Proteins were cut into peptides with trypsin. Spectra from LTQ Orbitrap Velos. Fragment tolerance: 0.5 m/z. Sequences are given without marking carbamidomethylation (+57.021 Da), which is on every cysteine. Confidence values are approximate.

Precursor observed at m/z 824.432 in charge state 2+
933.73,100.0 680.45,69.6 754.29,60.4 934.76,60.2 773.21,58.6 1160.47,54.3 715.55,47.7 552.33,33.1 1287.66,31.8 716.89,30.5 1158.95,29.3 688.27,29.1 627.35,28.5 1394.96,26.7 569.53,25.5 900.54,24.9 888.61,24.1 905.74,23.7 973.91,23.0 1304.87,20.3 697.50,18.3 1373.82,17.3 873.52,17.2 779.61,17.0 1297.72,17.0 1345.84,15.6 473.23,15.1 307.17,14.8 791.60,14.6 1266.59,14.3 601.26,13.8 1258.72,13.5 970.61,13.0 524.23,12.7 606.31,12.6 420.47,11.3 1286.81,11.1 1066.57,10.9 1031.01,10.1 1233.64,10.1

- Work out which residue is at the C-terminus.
  Lysine (K)

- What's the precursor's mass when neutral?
  It comes to 1646.849 Da, via (m/z − 1.00728) × 2.

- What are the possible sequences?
  RPPPTQQQPQQSQK - almost certain, 99%

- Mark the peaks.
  [(420.47, "a4"), (601.26, "y10(2+)"), (697.50, "y6-H2O"), (715.55, "y6"), (933.73, "b8"), (934.76, "b8 isotope"), (1158.95, "b10"), (1286.81, "b11"), (1297.72, "y11"), (1345.84, "a12"), (1373.82, "b12"), (1394.96, "y12")]

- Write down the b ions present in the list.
  b8, b10, b11 and b12.

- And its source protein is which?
  CXXC-type zinc finger protein 1 (Cxxc1, Q9CWW7), residues 241 to 254.

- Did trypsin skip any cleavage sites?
  Zero.